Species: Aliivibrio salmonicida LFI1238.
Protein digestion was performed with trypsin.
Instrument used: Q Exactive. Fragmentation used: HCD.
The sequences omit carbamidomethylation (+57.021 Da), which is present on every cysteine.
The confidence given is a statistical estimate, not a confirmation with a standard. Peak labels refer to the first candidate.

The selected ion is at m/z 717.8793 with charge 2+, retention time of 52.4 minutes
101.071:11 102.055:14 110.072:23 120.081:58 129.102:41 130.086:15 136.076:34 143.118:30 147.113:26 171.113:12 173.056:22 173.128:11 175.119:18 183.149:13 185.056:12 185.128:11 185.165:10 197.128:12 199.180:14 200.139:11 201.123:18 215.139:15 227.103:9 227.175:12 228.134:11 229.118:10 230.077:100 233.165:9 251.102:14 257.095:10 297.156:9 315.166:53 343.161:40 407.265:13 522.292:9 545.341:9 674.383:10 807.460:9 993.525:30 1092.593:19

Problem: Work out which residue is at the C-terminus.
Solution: K = lysine.

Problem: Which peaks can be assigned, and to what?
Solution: y1 +K = 147.113 | y3 +FI = 407.265 | y4 +D = 522.292 | y7 +ATL = 807.460 | y9 +GE = 993.525 | y10 +V = 1092.593 | b2 +DG = 173.056 | b3 +G = 230.077 | b4 +I = 343.161 | y1-H2O = 129.102 | y1-NH3 = 130.086 | a4 = 315.166 | int(GI-CO) = 143.118 | int(GI) = 171.113 | int(TL-H2O) = 197.128 | int(LD-CO) = 201.123 | int(TL) = 215.139 | int(GGI) = 228.134 | int(LD) = 229.118 | Imm-E = 102.055 | Imm-F = 120.081

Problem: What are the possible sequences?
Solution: DGGIVGEATLDFIK
ID confidence: 99%
Lower-ranked matches: none

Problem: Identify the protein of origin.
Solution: Glycerol-3-phosphate repressor protein (glpR, B6ER10), residues 149 to 162.